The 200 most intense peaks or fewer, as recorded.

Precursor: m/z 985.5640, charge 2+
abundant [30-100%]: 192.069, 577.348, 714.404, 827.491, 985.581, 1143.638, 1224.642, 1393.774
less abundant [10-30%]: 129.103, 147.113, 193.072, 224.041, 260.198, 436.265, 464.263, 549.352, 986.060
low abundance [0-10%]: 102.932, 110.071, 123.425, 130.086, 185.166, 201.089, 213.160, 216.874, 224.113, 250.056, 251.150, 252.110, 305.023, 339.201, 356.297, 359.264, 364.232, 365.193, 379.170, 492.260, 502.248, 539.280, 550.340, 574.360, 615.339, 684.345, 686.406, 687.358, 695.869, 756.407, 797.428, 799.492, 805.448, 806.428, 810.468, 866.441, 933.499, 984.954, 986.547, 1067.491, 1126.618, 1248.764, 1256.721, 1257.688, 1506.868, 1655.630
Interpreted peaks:
147.113  y1 +K
260.198  y2 +L
359.264  y3 +V
574.360  y5 +NT
805.448  y8 +SGS
933.499  y9 +Q
1143.638  y11 +PI
1256.721  y12 +I
1393.774  y13 +H
1506.868  y14 +L
213.160  b2 +IV
464.263  b4 +NH
577.348  b5 +L
714.404  b6 +H
827.491  b7 +I
806.428  b15^2+
129.103  y1-H2O
130.086  y1-NH3
1126.618  y11-NH3
810.468  b7-NH3
797.428  b15-H2O^2+
185.166  a2
436.265  a4
549.352  a5
686.406  a6
799.492  a7
224.113  int(NH-CO)
251.150  int(HL)
252.110  int(NH)
339.201  int(PIQ)
364.232  int(LHI)
365.193  int(NHL)
502.248  int(NHLH)
110.071  immonium H
Best match: IVNHLHIPIQSGSNTVLK
Reliability: high, 99%
Next best: n/a
PTMs: none; Chemical formula: C88H148N26O25; Calculated mass: 1969.1109 Da; Backbone bonds with an ion: 11 of 17; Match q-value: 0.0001; Protein match: Threonylcarbamoyladenosine tRNA methylthiotransferase MtaB (mtaB, P54462); Position in protein: 252-269; Neutral mass: 1969.113 Da

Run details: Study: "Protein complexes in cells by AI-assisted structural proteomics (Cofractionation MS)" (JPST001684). Sample origin: Bacillus subtilis subsp. subtilis str. 168. Sample details: strain: 168. The peptides come from proteins digested with trypsin. The mass spectrometer used for acquisition was Q Exactive.